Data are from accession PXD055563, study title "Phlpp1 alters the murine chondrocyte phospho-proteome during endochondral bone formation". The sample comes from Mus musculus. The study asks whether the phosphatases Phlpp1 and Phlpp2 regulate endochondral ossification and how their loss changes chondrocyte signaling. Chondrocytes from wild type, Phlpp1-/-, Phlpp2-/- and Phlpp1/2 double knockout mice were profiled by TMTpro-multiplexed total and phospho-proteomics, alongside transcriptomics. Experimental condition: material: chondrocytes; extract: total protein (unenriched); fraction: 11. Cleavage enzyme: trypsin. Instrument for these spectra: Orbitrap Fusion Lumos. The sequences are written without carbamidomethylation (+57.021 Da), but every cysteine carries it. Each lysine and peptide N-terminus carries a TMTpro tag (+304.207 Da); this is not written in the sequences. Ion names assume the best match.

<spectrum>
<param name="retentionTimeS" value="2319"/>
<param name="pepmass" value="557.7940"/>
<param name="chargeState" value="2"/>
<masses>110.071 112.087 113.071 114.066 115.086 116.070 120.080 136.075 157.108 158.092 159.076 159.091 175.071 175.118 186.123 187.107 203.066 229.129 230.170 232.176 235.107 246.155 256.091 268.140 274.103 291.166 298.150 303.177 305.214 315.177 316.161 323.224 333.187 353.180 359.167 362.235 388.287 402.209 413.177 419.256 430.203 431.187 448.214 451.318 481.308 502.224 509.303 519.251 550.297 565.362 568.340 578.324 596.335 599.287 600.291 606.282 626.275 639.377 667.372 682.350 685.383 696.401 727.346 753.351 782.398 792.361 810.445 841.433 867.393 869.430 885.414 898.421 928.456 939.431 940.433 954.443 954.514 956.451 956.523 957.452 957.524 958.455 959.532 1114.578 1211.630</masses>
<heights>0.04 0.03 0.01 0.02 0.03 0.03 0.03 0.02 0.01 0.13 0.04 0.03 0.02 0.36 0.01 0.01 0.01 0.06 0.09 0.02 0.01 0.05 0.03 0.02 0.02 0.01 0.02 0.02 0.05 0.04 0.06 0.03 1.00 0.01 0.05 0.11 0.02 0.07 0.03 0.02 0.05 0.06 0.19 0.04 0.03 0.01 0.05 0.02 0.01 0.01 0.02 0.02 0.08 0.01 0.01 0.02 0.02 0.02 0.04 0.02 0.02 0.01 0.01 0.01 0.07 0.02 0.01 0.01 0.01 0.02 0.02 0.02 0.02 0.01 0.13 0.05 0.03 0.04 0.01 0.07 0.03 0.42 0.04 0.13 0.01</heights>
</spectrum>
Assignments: y1 +R at 175.118; y2 +A at 246.155; y3 +S at 333.187; y4 +D at 448.214; y6 +AS at 606.282; y7 +F at 753.351; b1 +G at 362.235; b2 +F at 509.303; b4 +AS at 667.372; b5 +D at 782.398; b6 +S at 869.430; y1-18 at 157.108; y1-17 at 158.092; y2-17 at 229.129; y3-18 at 315.177; y3-17 at 316.161; y4-18 at 430.203; y4-17 at 431.187; a2 at 481.308; a4 at 639.377; a6 at 841.433; precursor at 1114.578; int(AS) at 159.076; int(SD-28) at 175.071; int(SD) at 203.066; int(ASD-18) at 256.091; int(ASD) at 274.103; R-17 immonium at 112.087; F immonium at 120.080; intact tag at 305.214
Call: GFASDSAR (prob. 75%)
Neutral mass: 1113.573 Da